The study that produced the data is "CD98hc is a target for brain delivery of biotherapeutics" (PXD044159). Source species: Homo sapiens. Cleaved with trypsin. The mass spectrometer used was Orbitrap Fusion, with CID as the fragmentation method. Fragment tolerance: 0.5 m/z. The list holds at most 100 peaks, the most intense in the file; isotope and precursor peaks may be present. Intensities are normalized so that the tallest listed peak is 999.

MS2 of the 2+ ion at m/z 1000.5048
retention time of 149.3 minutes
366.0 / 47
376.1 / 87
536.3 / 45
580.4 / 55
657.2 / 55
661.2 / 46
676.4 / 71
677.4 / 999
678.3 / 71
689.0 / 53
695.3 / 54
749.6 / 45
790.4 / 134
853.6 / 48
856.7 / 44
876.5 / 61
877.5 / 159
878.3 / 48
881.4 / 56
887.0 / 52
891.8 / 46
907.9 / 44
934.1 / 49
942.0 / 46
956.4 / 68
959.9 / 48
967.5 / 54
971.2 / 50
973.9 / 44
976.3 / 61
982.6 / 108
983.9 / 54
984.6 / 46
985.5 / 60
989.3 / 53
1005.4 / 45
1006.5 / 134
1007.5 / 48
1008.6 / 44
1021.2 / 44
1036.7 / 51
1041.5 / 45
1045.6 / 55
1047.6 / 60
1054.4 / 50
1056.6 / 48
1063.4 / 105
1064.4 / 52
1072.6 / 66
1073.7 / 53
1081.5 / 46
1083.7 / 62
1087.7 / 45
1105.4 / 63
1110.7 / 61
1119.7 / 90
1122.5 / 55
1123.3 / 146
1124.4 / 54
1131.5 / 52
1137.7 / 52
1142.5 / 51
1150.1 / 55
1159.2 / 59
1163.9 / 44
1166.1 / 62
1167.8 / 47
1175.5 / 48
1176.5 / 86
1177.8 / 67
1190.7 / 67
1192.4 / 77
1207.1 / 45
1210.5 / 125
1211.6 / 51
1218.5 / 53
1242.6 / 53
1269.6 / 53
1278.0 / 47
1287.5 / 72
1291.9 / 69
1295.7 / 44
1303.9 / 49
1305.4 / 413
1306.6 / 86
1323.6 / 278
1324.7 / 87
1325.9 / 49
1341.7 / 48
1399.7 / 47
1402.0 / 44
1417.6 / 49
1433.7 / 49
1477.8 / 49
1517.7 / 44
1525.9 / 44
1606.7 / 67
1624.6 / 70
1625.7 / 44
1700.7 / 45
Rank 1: SDYISDEALESLPGFK[TMT6plex]
Match probability: 0.99
Next best: n/a
Mods: a TMT 6/10/11-plex tag on K16; Elemental formula: C87[13C]4H139N18[15N]O31; Calculated monoisotopic mass: 1998.9989 Da; Precursor mass error: -1.9 ppm; Explained intensity: 49%; Taxon: Homo sapiens; Observed mass: 1998.995 Da
Peak annotations:
y4	677.4
b12-H2O	1305.4
b12	1323.6
y6	877.5
b10	1123.3
y5	790.4
y7	1006.5
b11	1210.5
y8	1119.7
y1	376.1
b12 iso1	1324.7
b12-H2O iso1	1306.6
b11-H2O	1192.4
y4 iso1	678.3
b15	1624.6
b15-H2O	1606.7
y9	1190.7
b10-H2O	1105.4
b9-H2O	976.3
b8	881.4
y3	580.4
b10 iso1	1124.4
b11 iso1	1211.6
b14	1477.8
y11-NH3	1417.6
y7 iso1	1007.5
y6 iso1	878.3
b3	366.0
b15 iso1	1625.7